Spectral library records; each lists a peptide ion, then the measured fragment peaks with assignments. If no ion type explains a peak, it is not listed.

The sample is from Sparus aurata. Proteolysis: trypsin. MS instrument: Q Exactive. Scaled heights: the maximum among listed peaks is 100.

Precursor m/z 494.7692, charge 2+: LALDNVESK
72.081 [15%] = Imm-V
84.044 [6%] = Imm-E-H2O
84.081 [13%] = Imm-K-NH3
86.096 [100%] = Imm-L/I
87.055 [5%] = Imm-N
88.039 [4%] = Imm-D
102.055 [5%] = Imm-E
129.101 [13%] = y1-H2O
130.085 [6%] = y1-NH3
147.112 [10%] = y1
157.133 [26%] = a2
185.127 [17%] = b2
201.122 [6%] = internal-LD-CO
229.117 [3%] = internal-LD
230.075 [4%] = internal-DN
234.143 [6%] = y2
329.143 [2%] = internal-DNV
343.158 [3%] = internal-LDN
345.174 [4%] = y3-H2O
363.185 [4%] = y3
402.704 [1%] = y7^2+
442.225 [1%] = internal-LDNV
462.251 [2%] = y4
576.294 [4%] = y5
691.320 [9%] = y6
804.403 [11%] = y7
875.442 [5%] = y8
P(correct): 0.99

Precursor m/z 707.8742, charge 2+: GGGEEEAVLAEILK
102.056 [40%] = Imm-E
115.051 [16%] = b2
129.103 [23%] = y1-H2O
130.086 [14%] = y1-NH3
147.113 [33%] = y1
172.072 [13%] = b3
244.093 [21%] = internal-GGE
260.198 [40%] = y2
273.120 [25%] = a4
283.105 [14%] = b4-H2O
298.104 [17%] = internal-GEE-H2O
300.156 [12%] = internal-EAV
301.115 [26%] = b4
314.171 [25%] = internal-LAE
316.115 [12%] = internal-GEE
330.130 [11%] = internal-EEA
373.282 [17%] = y3
412.148 [13%] = b5-H2O
413.241 [22%] = internal-EAVL
427.256 [21%] = internal-LAEI
430.157 [12%] = b5
484.312 [11%] = y4-H2O
502.324 [22%] = y4
573.361 [49%] = y5
686.445 [100%] = y6
785.512 [57%] = y7
856.550 [70%] = y8
985.593 [61%] = y9
1114.635 [26%] = y10
P(correct): 0.99